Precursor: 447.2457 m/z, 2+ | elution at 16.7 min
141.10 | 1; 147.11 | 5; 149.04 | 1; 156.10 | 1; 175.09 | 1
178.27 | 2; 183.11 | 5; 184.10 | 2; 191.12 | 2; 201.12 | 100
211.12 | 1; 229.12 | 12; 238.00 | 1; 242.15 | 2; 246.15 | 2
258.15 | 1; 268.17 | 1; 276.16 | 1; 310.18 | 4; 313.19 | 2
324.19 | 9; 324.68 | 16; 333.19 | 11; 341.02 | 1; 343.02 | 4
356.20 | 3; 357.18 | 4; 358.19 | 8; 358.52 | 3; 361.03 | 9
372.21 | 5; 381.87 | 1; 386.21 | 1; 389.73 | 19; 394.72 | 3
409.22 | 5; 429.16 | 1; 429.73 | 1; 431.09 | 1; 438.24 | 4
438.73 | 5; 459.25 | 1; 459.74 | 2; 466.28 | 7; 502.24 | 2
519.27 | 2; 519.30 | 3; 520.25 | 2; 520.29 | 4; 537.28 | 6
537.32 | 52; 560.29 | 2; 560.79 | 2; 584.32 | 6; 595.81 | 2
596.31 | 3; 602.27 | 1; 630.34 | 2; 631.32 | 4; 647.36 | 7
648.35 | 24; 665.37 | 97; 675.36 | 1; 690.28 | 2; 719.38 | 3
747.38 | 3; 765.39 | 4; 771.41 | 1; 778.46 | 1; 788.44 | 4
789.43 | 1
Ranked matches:
- DLQARYK [firm, 99%]
PTMs: none
Calculated mass: 892.4767 Da
Mass error: +0.2 ppm
Matched intensity: 75%
Bond coverage: 6 of 6
Neutral mass: 892.477 Da
Peak identities:
y1 147.11
y2 310.18
y3 466.28
y4 537.32
y5 665.37
y5^2 333.19
y6 778.46
y6^2 389.73
b2 229.12
b3 357.18
b5 584.32
b6 747.38
y4-H2O 519.30
y4-NH3 520.29
y5-NH3 648.35
y5-NH3^2 324.68
a2 201.12
a6 719.38
parent-H2O^2 438.24
parent-NH3^2 438.73
int(LQ) 242.15
int(LQA) 313.19
int(QAR) 356.20
int(QARY) 519.27

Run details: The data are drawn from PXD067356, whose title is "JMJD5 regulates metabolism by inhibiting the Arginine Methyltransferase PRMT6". The study covers Homo sapiens and Mus musculus. Recorded for this sample: genotype: JMJD5 wild type. Proteolysis was carried out with trypsin. Acquired on Orbitrap Fusion Lumos with HCD.